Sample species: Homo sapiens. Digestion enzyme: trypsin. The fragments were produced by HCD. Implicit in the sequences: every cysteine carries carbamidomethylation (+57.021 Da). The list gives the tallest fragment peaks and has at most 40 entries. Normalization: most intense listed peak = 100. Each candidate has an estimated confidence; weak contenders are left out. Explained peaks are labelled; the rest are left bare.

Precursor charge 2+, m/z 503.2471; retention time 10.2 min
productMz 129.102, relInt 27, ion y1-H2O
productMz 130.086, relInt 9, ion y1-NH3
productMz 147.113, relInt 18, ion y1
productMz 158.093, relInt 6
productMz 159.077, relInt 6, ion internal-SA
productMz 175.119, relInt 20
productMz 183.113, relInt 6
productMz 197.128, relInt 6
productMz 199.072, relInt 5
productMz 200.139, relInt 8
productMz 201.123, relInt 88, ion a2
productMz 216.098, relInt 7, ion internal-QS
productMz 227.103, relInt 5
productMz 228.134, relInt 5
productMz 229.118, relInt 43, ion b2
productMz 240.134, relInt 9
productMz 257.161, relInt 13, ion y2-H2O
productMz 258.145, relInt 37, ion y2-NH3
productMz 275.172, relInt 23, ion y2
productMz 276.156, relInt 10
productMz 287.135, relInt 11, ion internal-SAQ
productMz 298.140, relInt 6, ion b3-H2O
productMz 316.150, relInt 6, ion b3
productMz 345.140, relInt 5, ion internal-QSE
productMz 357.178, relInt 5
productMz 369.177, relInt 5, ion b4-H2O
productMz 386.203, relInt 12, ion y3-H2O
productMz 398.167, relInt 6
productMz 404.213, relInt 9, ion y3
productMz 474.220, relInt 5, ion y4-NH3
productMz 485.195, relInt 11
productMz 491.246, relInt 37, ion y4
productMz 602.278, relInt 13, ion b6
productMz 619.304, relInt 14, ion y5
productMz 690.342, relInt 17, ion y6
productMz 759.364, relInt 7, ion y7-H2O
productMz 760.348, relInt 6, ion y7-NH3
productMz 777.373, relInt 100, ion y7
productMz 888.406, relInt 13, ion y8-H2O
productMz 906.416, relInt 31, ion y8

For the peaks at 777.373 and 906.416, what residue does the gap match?
The step is 129.043; glutamate (E) has residue mass 129.043 and matches it.

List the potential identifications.
VESAQSEQK [confident]

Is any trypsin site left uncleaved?
No site was missed.

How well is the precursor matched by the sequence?
The theoretical m/z is 503.2460, which gives an error of +2.2 ppm.